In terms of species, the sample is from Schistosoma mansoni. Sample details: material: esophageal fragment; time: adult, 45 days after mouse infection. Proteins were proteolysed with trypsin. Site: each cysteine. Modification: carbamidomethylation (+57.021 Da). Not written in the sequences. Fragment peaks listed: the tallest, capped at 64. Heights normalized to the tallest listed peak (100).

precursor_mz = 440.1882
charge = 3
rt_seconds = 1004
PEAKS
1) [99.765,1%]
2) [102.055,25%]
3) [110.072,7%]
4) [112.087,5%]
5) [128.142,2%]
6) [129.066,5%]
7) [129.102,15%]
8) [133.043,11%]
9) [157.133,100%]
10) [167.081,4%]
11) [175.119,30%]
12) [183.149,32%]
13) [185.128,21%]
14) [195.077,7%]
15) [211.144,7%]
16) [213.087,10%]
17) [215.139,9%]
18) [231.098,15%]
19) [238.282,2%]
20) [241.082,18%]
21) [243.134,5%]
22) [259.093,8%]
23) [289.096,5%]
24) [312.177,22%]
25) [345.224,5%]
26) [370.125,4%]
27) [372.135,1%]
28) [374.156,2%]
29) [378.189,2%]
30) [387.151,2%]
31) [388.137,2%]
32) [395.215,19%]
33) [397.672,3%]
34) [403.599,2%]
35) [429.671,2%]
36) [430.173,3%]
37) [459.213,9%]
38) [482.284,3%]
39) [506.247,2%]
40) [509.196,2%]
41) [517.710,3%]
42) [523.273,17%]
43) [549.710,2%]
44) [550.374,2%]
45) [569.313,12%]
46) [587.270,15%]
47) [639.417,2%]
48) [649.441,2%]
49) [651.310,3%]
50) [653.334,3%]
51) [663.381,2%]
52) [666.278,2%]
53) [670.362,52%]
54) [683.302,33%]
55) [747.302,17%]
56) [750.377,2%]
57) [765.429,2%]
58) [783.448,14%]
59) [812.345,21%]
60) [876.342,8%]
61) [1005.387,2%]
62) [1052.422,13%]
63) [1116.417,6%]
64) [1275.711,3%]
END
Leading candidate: ALEEECQM(+15.99)HR (0.99)
Chemical formula: C51H83N17O20S2
Precursor mass error: -1.1 ppm
Backbone bonds with an ion: 8 of 9
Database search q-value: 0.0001
Protein match: Spectrin beta chain (A0A3Q0KNV9)
Taxon: Schistosoma mansoni
Precursor neutral mass: 1317.543 Da
Stretches of unproven order: A1-L2
Ion assignments: 175.119 (y1), 312.177 (y2), 459.213 (y3), 587.270 (y4), 747.302 (y5), 374.156 (y5(2+)), 876.342 (y6), 1005.387 (y7), 185.128 (b2), 395.215 (y3-CH4SO), 523.273 (y4-CH4SO), 683.302 (y5-CH4SO), 812.345 (y6-CH4SO), 429.671 (y6-H2O(2+)), 1116.417 (y8-H2O), 157.133 (a2), 370.125 (int. EEE-H2O), 388.137 (int. EEE), 102.055 (immonium E), 110.072 (immonium H), 112.087 (immonium R-NH3), 133.043 (immonium C(cam))